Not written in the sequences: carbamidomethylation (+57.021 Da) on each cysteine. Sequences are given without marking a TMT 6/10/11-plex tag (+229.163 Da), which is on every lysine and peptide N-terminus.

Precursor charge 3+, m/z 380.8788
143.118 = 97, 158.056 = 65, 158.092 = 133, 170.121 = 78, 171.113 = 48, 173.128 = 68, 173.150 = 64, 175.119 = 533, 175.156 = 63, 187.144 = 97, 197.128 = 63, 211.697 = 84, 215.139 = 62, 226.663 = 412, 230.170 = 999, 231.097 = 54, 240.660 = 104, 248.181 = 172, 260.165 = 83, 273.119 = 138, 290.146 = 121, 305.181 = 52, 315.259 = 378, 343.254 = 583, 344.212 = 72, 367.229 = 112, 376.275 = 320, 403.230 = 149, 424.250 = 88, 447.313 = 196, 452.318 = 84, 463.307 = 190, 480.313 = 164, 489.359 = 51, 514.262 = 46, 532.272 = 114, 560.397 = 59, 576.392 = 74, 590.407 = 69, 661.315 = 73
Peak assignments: y1 175.119, y2 290.146, y3 403.230, y4 532.272, y5 661.315, b1 343.254, b2 480.313, b2^2+ 240.660, b3^2+ 305.181, y1-NH3 158.092, y2-NH3 273.119, y4-H2O 514.262, a1 315.259, a2 452.318, intact tag 230.170
Rank 1: LHEEIDR - confident
Molecular formula: C46[13C]4H82N13[15N]O16 | Theoretical neutral mass: 1139.6138 Da | Precursor mass error: +0.7 ppm | Share of listed intensity explained: 57% | Species: Mus musculus | Observed mass: 1139.615 Da

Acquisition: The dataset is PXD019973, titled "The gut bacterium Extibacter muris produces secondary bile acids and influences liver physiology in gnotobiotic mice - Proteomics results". In terms of species, the sample is from Mus musculus. The sample: material: liver. The digesting enzyme was trypsin. MS/MS acquired on Q Exactive HF.